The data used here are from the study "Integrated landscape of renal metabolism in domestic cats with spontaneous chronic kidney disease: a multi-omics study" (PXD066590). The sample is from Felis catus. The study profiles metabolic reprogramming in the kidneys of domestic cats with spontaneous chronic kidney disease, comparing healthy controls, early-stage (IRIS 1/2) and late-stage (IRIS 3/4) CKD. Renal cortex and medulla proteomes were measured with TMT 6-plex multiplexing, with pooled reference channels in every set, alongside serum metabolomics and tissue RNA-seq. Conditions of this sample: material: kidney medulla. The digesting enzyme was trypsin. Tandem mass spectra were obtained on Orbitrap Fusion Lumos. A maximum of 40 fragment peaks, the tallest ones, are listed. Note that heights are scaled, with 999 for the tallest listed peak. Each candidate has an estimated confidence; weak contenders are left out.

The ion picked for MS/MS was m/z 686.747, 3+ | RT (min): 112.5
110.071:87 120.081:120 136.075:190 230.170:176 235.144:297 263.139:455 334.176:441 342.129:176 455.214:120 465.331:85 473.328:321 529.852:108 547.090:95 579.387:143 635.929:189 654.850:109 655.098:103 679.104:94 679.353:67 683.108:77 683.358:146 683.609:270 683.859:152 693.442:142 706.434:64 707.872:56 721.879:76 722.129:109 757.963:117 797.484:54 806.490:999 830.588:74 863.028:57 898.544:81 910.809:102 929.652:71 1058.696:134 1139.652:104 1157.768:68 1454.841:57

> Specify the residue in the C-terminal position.
K, lysine.

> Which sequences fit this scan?
VYALPEDLVEVK[+229.1629]PK[+229.1629] [0.99]

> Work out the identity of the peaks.
473.328 is y2, 830.588 is y3, 929.652 is y4, 465.331 is y4++, 1058.696 is y5, 529.852 is y5++, 1157.768 is y6, 579.387 is y6++, 635.929 is y7++, 693.442 is y8++, 757.963 is y9++, 806.490 is y10++, 863.028 is y11++, 898.544 is y12++, 263.139 is b2, 334.176 is b3, 797.484 is y10-H2O++, 235.144 is a2, 342.129 is int. PED, 455.214 is int. LPED, 136.075 is Imm-Y, 230.170 is cleaved tag

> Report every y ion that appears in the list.
y2, y3, y4, y5, y6, y7, y8, y9, y10, y11 and y12.

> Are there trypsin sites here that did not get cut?
Zero missed sites.

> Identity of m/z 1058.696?
You are looking at y5 at m/z 1058.696, which corresponds to the last 5 residues (EVKPK), charge 1+.